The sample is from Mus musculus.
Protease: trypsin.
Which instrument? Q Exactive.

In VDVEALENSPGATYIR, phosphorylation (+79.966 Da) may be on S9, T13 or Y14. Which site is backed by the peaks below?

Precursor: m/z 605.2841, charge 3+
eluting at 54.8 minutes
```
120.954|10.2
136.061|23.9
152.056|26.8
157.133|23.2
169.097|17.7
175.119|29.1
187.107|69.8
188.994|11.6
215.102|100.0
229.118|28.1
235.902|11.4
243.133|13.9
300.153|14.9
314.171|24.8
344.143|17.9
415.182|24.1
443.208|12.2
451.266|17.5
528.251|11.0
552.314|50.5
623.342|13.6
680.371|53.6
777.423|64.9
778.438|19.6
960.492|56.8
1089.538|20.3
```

The modification is on S9: VDVEALENS(+79.97)PGATYIR. The site that agrees with y4 at 552.314, y6 at 680.371 and y7 at 777.423 is S9 and not T13. Checked against y4 at 552.314, y6 at 680.371 and y7 at 777.423: S9 fits, no fit for Y14.

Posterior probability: 99%
Identified fragments:
mz,ion
175.119,y1
187.107,a2
215.102,b2
229.118,int VE
243.133,int LE
300.153,int VEA
314.171,b3
344.143,int DVE
415.182,int DVEA
443.208,b4
451.266,y3
552.314,y4
680.371,y6
777.423,y7
960.492,y9-H3PO4
1089.538,y10-H3PO4